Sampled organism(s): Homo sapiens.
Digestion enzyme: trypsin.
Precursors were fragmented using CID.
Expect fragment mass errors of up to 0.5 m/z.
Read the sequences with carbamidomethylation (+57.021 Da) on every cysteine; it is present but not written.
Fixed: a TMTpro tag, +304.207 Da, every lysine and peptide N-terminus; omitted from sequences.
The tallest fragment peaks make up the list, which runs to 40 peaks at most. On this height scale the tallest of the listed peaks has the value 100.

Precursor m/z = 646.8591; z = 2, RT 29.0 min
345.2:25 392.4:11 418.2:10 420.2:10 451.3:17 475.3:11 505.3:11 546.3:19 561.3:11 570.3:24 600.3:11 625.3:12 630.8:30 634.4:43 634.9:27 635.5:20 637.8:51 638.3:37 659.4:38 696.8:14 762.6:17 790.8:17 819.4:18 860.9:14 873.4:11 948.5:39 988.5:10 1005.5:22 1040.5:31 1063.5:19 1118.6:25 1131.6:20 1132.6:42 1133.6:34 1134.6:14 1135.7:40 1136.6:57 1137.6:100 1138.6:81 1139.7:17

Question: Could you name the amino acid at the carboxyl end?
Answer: Arginine (R).

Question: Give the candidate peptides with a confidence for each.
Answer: SLEGQEGLR
Conf.: very strong, 99%

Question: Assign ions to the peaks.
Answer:
* 345.2 = y3+
* 659.4 = y6+
* 451.3 = y8++
* 392.4 = b1+
* 505.3 = b2+
* 634.4 = b3+
* 819.4 = b5+
* 948.5 = b6+
* 1005.5 = b7+
* 1118.6 = b8+
* 988.5 = b7-NH3+
* 637.8 = p-H2O++

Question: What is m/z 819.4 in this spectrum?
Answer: The ion b5+ accounts for m/z 819.4: the first 5 residues (SLEGQ), charge 1+.

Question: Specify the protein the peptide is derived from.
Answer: Leucine-rich repeat serine/threonine-protein kinase 1 (LRRK1, Q38SD2), residues 808 to 816.

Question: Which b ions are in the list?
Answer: b1, b2, b3, b5, b6, b7 and b8.

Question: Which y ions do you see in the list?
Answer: y3, y6 and y8.